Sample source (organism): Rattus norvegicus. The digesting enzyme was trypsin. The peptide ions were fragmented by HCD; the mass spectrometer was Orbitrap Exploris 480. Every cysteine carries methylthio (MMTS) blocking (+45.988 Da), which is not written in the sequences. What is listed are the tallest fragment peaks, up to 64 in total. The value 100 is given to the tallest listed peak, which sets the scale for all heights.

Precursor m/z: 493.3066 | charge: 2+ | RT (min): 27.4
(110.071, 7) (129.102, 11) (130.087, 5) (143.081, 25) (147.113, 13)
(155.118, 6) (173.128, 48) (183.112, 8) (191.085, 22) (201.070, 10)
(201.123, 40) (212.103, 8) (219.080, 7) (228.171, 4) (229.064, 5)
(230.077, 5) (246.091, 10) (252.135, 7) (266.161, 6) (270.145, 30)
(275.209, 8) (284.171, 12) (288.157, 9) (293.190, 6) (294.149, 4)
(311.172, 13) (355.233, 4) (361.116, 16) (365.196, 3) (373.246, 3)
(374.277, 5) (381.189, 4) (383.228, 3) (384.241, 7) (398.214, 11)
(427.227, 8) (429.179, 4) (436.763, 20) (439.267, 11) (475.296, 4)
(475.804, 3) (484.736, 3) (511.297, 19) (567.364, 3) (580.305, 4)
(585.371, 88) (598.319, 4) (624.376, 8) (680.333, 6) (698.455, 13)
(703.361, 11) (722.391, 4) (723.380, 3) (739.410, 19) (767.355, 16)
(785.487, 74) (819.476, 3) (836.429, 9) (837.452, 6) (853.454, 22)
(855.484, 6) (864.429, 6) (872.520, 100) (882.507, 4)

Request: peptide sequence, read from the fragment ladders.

Precursor (2+) at m/z 493.3066: neutral mass 984.599 Da.

In the y series, reading runs from the C-terminus and begins at water plus a proton (19.018):
y1 147.113: +128.095 = K
y2 275.209: +128.096 = K
y3 374.277: +99.068 = V
y5 585.371: +211.094 = a gap that could be N + P
y6 698.455: +113.084 = L/I
y7 785.487: +87.032 = S
y8 872.520: +87.033 = S
Remainder from the last y ion to MH+: 113.09 = L/I

b-ion series, N-terminus onward, starting at 1.007 (a proton):
b2 201.123: +200.116 = a gap that could be L/I + S, or T + V
b3 288.157: +87.034 = S

Putting the steps together: LSSL(211.094 Da)VKK. This is not a full sequence. L = Leu or Ile.

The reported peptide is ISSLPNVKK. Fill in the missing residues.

The gap of 211.094 is PN, calculated 211.096.
Calculated mass 984.597 Da; observed 984.599 Da.

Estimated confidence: 99%
Annotated peaks: 129.10 y(1)-H2O | 130.09 y(1)-NH3 | 147.11 y(1) | 173.13 a(2) | 183.11 b(2)-H2O | 201.12 b(2) | 212.10 internal PN | 228.17 internal VK | 270.15 b(3)-H2O | 275.21 y(2) | 288.16 b(3) | 293.19 y(5)++ | 311.17 internal PNV | 374.28 y(3) | 383.23 b(4)-H2O | 384.24 y(7)-H2O++ | 436.76 y(8)++ | 439.27 internal PNVK | 585.37 y(5) | 698.46 y(6) | 785.49 y(7) | 855.48 y(8)-NH3 | 872.52 y(8)
Probable co-eluting peptide: MNDILNHK (2+, m/z 492.75): 246.09 b(2) | 284.17 y(2) | 361.12 b(3) | 398.21 y(3) | 511.30 y(4) | 739.41 y(6) | 853.45 y(7)